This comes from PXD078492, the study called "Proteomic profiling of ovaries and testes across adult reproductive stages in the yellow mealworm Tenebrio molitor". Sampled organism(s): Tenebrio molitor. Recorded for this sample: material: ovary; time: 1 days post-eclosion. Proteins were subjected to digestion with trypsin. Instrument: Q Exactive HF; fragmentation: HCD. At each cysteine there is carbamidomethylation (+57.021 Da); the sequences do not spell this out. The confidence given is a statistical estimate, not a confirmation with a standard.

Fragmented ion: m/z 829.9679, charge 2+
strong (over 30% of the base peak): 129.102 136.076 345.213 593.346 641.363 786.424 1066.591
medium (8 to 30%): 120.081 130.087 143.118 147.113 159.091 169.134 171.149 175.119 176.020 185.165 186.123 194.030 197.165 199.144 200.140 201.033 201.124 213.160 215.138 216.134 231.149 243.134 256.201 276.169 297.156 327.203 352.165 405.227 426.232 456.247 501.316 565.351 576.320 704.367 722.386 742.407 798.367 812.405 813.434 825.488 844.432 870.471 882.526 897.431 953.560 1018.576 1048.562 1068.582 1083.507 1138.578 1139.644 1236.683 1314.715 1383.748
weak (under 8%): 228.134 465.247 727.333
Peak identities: 1066.59: y11; 129.10: y1-H2O; 345.21: y3; 593.35: b5; 641.36: y6; 565.35: a5; 147.11: y1; 870.47: y9; 120.08: immonium F; 352.17: int FFG; 297.16: int PAQ; 813.43: y8; 130.09: y1-NH3; 327.20: y3-H2O; 1314.72: b13; 1018.58: b10; 1383.75: y14; 1048.56: y11-H2O; 742.41: y7; 1236.68: y13; 405.23: b3-H2O; 456.25: y4-NH3; 276.17: b2; 426.23: int PVGAT; 576.32: b5-NH3; 228.13: int VGA; 465.25: int FFGL
Candidates:
  KFFGLPVGATPAQPTK [99%]
Mods: none
Formula: C79H123N19O20
Calculated mass: 1657.9192 Da
Bond coverage: 9 of 15
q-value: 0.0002
Taxon: Tenebrio molitor
Precursor neutral mass: 1657.921 Da
Order not fixed by the main ion series: K1-F2, G4-L5, P6-V7, P11-Q13, P14-T15